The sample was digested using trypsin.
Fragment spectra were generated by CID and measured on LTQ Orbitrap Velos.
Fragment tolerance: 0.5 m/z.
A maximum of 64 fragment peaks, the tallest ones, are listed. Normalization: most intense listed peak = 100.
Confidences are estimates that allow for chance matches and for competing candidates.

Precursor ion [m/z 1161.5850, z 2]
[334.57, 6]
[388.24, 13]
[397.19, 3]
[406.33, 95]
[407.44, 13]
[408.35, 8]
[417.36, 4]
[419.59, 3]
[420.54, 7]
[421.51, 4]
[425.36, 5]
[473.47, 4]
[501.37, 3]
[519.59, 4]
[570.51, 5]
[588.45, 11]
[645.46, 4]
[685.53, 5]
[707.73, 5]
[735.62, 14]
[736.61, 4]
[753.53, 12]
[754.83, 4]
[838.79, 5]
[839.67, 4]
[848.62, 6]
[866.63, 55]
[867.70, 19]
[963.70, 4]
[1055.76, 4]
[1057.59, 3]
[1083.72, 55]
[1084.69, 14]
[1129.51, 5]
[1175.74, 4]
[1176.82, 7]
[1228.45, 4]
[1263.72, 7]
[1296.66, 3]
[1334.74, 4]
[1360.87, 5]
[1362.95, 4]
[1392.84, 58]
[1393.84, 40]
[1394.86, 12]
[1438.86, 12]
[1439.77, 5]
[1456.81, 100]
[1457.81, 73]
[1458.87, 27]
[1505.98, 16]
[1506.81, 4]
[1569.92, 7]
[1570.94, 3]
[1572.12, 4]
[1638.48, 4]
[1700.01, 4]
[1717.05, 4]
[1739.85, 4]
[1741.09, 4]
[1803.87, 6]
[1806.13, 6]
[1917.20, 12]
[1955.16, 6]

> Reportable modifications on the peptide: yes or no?
Yes, record an iTRAQ 8-plex tag on the N-terminus and oxidation on M14.

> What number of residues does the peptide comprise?
Peptide length = 17 residues.

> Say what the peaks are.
{"y3": 425.36, "y5": 685.53, "y12": 1456.81, "y13": 1569.92, "y14": 1717.05, "y15": 1803.87, "y16": 1917.20, "b1": 406.33, "b2": 519.59, "b4": 753.53, "b5": 866.63, "b6": 963.70, "b8": 1175.74, "y9-H2O": 1129.51, "y12-H2O": 1438.86, "y14-NH3": 1700.01, "b2-H2O": 501.37, "b3-H2O": 588.45, "b4-H2O": 735.62, "b5-H2O": 848.62, "a5": 838.79, "b1 isotope": 407.44, "b4-H2O isotope": 736.61, "b5 isotope": 867.70, "y12 isotope": 1457.81, "y13 isotope": 1570.94}

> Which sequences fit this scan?
[iTRAQ8plex]-TISFIPPDGEFELM[Oxidation]SYR
Probability correct: 0.99

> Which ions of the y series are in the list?
y3, y5, y12, y13, y14, y15 and y16.